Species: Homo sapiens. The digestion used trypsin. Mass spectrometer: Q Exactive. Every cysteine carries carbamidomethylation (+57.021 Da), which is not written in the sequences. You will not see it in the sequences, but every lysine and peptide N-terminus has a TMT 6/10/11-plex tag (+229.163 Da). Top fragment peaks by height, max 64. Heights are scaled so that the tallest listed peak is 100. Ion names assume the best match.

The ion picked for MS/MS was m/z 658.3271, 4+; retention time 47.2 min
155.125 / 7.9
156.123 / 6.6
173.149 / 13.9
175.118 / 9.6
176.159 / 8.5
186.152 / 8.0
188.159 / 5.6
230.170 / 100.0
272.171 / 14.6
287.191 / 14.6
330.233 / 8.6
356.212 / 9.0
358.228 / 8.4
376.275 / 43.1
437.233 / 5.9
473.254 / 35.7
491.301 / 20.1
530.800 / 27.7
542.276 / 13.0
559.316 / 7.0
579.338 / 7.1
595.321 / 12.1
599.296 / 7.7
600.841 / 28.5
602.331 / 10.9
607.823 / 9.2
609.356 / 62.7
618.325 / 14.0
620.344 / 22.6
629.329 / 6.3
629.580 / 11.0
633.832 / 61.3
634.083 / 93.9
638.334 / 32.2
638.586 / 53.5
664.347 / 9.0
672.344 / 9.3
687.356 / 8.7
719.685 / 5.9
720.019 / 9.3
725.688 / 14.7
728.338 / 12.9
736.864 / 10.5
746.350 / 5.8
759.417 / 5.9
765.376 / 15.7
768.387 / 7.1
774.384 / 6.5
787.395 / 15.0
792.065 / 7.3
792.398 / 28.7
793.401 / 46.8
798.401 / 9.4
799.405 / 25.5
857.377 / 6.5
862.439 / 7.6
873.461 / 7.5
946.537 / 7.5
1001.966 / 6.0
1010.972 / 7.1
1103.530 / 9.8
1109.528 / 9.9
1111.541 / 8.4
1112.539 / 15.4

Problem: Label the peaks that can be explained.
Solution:
mz,ion
376.275,y(1) +K
491.301,y(2) +D
620.344,y(3) +E
530.800,y(7)++
595.321,y(8)++ +E
559.316,y(10)+++ +KE
602.331,y(11)+++ +E
664.347,y(13)+++ +GE
720.019,y(14)+++ +S[Phospho]
287.191,b(1) +G
358.228,b(2) +A
473.254,b(3) +D
759.417,y(4)-NH3
873.461,y(5)-NH3
437.233,y(5)-NH3++
542.276,b(4)-H3PO4
599.296,b(5)-H3PO4
728.338,b(6)-H3PO4
857.377,b(7)-H3PO4
607.823,b(8)-H3PO4++
672.344,b(9)-H3PO4++
736.864,b(10)-H3PO4++
765.376,b(11)-H3PO4++
330.233,a(2)
633.832,parent-H3PO4++++
230.170,cleaved tag
634.083,parent-H3PO4++++ M+1

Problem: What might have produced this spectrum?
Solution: GADS[Phospho]GEEKEEGINREDK [almost certain, 99%]

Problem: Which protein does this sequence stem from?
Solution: Protein PBDC1 (PBDC1, Q9BVG4), residues 194 to 210.

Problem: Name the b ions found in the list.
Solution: b1, b2 and b3.

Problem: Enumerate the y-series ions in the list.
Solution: y1, y2, y3, y7, y8, y10, y11, y13 and y14.

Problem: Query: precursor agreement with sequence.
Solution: We calculate m/z 658.3283, so the error is -1.8 ppm.